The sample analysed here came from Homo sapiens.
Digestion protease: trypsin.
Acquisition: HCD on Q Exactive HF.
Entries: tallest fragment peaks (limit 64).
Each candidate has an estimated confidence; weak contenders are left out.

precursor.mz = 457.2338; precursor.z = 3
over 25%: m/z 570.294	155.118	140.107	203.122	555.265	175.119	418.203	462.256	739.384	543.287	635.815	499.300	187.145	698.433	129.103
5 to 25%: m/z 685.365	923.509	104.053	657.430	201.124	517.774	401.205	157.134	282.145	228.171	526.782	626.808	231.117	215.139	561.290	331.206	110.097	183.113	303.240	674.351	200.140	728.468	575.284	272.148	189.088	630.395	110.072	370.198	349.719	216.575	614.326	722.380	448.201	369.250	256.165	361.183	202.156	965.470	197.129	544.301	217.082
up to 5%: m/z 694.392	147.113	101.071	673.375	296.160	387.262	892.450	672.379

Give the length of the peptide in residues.
It has 11 residues.

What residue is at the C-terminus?
R = arginine.

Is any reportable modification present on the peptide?
Yes. To report: propionylation on K5 and propionylation on K6.

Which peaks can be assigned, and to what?
immonium M (104.053), immonium H (110.072), y1 (175.119), internal SE-CO (189.088), a2 (203.122), internal SE (217.082), b2 (231.117), y3 (361.183), internal K[Propionyl]K[Propionyl] (369.250), y6^2 (370.198), internal SEK[Propionyl] (401.205), y4 (418.203), y7^2 (462.256), y8-H2O^2 (517.774), y8^2 (526.782), y5 (555.265), y9-H2O^2 (561.290), y9^2 (570.294), y10-H2O^2 (626.808), y10^2 (635.815), y6 (739.384), y7 (923.509)

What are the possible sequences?
VMSEK[Propionyl]K[Propionyl]HGADR
Confidence: 90%
Other contenders: -

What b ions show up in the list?
b2.

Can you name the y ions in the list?
y1, y3, y4, y5, y6, y7, y8, y9 and y10.

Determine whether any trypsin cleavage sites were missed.
None present.